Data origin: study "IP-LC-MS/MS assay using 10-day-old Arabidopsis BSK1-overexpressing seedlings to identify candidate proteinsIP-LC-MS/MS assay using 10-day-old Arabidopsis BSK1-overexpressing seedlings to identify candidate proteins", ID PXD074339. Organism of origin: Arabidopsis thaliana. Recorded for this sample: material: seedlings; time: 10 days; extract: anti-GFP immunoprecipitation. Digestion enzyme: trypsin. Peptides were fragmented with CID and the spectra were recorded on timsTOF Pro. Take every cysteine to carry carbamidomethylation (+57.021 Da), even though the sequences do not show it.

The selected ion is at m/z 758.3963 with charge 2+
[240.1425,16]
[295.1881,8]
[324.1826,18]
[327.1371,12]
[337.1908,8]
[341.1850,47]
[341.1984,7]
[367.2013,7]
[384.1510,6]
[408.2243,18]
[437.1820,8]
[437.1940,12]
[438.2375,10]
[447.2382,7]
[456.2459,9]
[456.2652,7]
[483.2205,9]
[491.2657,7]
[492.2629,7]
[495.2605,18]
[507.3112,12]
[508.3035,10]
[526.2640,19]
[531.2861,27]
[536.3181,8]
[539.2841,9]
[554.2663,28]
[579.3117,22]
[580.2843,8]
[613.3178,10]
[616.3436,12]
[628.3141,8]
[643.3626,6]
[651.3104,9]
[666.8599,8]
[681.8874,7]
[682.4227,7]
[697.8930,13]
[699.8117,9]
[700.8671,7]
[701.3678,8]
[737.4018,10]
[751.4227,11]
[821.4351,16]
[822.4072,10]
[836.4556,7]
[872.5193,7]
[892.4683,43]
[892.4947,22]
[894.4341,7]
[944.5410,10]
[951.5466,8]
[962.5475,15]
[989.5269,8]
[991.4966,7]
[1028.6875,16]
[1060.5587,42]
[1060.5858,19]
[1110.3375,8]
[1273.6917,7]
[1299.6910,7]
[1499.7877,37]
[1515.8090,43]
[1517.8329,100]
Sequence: GPGGDVAPVAAPAPAATP
Match confidence: probable
Formula: C67H106N18O22
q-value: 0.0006
Peptide ends: one end was not made by the enzyme
Assignments:
[240.1425,16] = ?
[295.1881,8] = ?
[324.1826,18] = ?
[327.1371,12] = int(PGGD)
[337.1908,8] = int(APAP)
[341.1850,47] = y4-H2O
[341.1984,7] = ?
[367.2013,7] = ?
[384.1510,6] = b5
[408.2243,18] = ?
[437.1820,8] = ?
[437.1940,12] = ?
[438.2375,10] = y5-H2O
[447.2382,7] = ?
[456.2459,9] = y5
[456.2652,7] = ?
[483.2205,9] = b6
[491.2657,7] = ?
[492.2629,7] = ?
[495.2605,18] = ?
[507.3112,12] = ?
[508.3035,10] = ?
[526.2640,19] = ?
[531.2861,27] = ?
[536.3181,8] = ?
[539.2841,9] = ?
[554.2663,28] = b7
[579.3117,22] = ?
[580.2843,8] = ?
[613.3178,10] = ?
[616.3436,12] = ?
[628.3141,8] = ?
[643.3626,6] = ?
[651.3104,9] = b8
[666.8599,8] = ?
[681.8874,7] = ?
[682.4227,7] = ?
[697.8930,13] = ?
[699.8117,9] = ?
[700.8671,7] = ?
[701.3678,8] = ?
[737.4018,10] = ?
[751.4227,11] = ?
[821.4351,16] = b10
[822.4072,10] = ?
[836.4556,7] = ?
[872.5193,7] = ?
[892.4683,43] = b11
[892.4947,22] = ?
[894.4341,7] = ?
[944.5410,10] = y11-H2O
[951.5466,8] = ?
[962.5475,15] = y11
[989.5269,8] = b12
[991.4966,7] = ?
[1028.6875,16] = ?
[1060.5587,42] = b13
[1060.5858,19] = ?
[1110.3375,8] = ?
[1273.6917,7] = ?
[1299.6910,7] = b16
[1499.7877,37] = ?
[1515.8090,43] = p
[1517.8329,100] = ?